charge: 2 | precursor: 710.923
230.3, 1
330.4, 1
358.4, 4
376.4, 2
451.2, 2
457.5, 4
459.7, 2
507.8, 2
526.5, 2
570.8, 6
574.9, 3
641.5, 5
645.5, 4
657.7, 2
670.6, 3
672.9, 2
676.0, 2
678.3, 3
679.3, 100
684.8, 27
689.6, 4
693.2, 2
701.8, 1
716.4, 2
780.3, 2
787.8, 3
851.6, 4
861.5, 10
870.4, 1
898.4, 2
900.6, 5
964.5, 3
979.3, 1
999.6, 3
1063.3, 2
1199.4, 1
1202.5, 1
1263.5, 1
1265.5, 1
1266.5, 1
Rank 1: [TMT6plex]-QVLAAWM[Oxidation]K[TMT6plex] (90%)
Mods: a TMT 6/10/11-plex tag on the N-terminus, oxidation on M7 and a TMT 6/10/11-plex tag on K8 | Formula: C60[13C]8H111N13[15N]2O15S | Calculated monoisotopic mass: 1419.8314 Da | Backbone bonds with an ion: 4 of 7 | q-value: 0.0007 | Taxon: Homo sapiens | Observed mass: 1419.831 Da
Peak assignments: y1 at 376.4, b2 at 457.5, b4 at 641.5, a5 at 684.8, y5 at 851.6

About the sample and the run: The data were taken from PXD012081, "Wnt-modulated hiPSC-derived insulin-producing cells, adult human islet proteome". The sample comes from Homo sapiens. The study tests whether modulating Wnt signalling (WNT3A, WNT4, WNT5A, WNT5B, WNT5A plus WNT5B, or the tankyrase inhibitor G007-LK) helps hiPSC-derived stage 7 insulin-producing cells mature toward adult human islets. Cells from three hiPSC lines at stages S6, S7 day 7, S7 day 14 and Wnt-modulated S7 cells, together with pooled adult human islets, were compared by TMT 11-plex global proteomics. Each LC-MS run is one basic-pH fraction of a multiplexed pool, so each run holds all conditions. Sample details: run type: fraction series; material: hiPSC-derived pancreatic endocrine cells and adult pancreatic islets (mixed in TMT pool); extract: basic pH reversed-phase peptide fraction. Proteins were subjected to digestion with trypsin. Peptides were fragmented with CID and the spectra were recorded on Orbitrap Fusion. Fragments were measured at unit resolution, so match them within 0.5 m/z.